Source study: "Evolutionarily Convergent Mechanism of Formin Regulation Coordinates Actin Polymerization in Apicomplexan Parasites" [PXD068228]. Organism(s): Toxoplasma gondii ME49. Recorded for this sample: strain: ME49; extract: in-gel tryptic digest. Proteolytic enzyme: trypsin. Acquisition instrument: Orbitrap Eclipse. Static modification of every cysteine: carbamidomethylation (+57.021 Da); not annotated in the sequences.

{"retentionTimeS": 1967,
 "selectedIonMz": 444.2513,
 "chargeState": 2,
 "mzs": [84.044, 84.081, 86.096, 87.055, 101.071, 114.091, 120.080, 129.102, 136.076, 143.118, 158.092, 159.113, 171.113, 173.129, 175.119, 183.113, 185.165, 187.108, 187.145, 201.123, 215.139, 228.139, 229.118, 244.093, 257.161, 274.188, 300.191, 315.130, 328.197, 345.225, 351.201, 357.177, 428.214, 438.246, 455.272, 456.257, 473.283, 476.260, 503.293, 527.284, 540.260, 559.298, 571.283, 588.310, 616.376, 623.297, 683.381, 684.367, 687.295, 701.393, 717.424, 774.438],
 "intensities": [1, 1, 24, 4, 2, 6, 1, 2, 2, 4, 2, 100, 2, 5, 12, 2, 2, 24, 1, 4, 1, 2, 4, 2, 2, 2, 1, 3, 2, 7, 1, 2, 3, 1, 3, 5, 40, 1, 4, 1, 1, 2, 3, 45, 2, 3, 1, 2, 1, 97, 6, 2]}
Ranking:
1. SVLDQAVR - 99%
Modifications: none
Chemical formula: C37H66N12O13
Monoisotopic mass: 886.4872 Da
Error: +0.9 ppm
Intensity explained: 88%
Bond coverage: 6 of 7
Source protein: N-acyl-phosphatidylethanolamine-hydrolyzing phospholipase D family protein (TGME49_320490, A0A125YX08)
Measured neutral mass: 886.488 Da
Annotation: immonium Q-NH3 (84.04), immonium L/I (86.10), immonium Q (101.07), int(AV-CO) (143.12), y1-NH3 (158.09), a2 (159.11), int(AV) (171.11), y1 (175.12), b2 (187.11), int(LD-CO) (201.12), int(LD) (229.12), int(DQ) (244.09), y2-NH3 (257.16), y2 (274.19), b3 (300.19), int(DQA) (315.13), y3-NH3 (328.20), y3 (345.23), y6²⁺ (351.20), int(LDQ) (357.18), int(LDQA) (428.21), y4-H2O (455.27), y4-NH3 (456.26), y4 (473.28), y5-NH3 (571.28), y5 (588.31), y6-H2O (683.38), y6-NH3 (684.37), y6 (701.39)